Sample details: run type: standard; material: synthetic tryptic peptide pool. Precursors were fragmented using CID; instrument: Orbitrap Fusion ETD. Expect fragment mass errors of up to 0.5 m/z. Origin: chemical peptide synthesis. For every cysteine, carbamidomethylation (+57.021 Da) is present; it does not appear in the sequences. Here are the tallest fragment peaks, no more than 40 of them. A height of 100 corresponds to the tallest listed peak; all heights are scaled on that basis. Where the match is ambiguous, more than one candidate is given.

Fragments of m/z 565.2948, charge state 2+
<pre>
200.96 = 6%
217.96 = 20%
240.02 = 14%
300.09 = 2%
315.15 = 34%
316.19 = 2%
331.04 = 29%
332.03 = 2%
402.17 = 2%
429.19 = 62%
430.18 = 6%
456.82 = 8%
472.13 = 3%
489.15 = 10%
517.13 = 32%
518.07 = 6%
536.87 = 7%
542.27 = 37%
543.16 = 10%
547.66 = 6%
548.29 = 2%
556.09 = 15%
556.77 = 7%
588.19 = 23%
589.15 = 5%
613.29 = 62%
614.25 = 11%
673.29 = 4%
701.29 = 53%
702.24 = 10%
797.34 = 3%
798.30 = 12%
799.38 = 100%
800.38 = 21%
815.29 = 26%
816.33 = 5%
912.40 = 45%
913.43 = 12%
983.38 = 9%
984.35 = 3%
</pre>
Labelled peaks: 315.15 (y3), 429.19 (y4), 542.27 (y5), 613.29 (y6), 799.38 (y7), 456.82 (y8^2+), 536.87 (y9^2+), 217.96 (b2), 331.04 (b3), 517.13 (b4), 588.19 (b5), 701.29 (b6), 815.29 (b7), 983.38 (b9), 797.34 (b7-H2O), 798.30 (b7-NH3), 489.15 (a4), 673.29 (a6), 912.40 (y8 or b8), 556.09 (precursor-H2O^2+), 430.18 (y4 isotope), 518.07 (b4 isotope), 543.16 (y5 isotope), 589.15 (b5 isotope), 614.25 (y6 isotope), 702.24 (b6 isotope), 800.38 (y7 isotope), 816.33 (b7 isotope), 984.35 (b9 isotope)
Putative IDs:
1) GCLWALNPAK	high
Elemental formula: C51H80N14O13S
Order not shown by the fragments: P8-A9